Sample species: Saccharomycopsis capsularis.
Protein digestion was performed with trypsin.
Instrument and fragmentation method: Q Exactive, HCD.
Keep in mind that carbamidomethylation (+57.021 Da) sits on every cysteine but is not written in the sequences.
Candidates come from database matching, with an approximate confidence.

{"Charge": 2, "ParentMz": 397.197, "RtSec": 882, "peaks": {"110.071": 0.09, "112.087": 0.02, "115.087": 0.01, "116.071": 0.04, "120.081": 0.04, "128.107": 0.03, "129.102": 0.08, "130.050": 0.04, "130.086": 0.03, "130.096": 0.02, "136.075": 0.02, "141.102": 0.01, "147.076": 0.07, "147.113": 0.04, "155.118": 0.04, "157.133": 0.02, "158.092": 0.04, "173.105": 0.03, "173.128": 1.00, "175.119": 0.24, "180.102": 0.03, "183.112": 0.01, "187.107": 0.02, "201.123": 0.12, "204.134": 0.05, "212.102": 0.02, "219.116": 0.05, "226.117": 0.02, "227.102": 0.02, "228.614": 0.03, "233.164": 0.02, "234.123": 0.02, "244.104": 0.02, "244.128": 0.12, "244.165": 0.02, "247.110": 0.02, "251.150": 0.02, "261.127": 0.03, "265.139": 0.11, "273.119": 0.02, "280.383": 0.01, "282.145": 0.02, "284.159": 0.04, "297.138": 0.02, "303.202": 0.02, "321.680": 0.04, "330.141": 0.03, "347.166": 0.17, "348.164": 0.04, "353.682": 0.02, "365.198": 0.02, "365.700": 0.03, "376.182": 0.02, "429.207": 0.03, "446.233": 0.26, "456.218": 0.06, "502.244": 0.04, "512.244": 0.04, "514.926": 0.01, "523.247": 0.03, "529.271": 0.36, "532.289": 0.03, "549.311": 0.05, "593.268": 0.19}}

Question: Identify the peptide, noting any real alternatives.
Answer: SIM[+15.9949]VGDR, very strong, 99%

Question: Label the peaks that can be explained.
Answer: y1 +R = 175.119, y3 +GD = 347.166, y4 +V = 446.233, y5 +M[+15.9949] = 593.268, y5++ = 297.138, y6++ +I = 353.682, b2 +SI = 201.123, y1-NH3 = 158.092, y2-NH3 = 273.119, y3-NH3 = 330.141, y4-NH3 = 429.207, y5-CH4SO = 529.271, y5-CH4SO++ = 265.139, y6-CH4SO++ = 321.680, b2-H2O = 183.112, b3-CH4SO = 284.159, a2 = 173.128, prec-CH4SO++ = 365.198, int(M[+15.9949]V-CO) = 219.116, int(M[+15.9949]V) = 247.110, int(IM[+15.9949]) = 261.127, Imm-R-NH3 = 112.087

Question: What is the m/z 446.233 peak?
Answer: m/z 446.233 is due to y4, that is, the last 4 residues (VGDR), charge 1+.

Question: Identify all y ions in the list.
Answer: y1, y3, y4, y5 and y6.

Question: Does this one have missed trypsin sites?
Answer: No, none.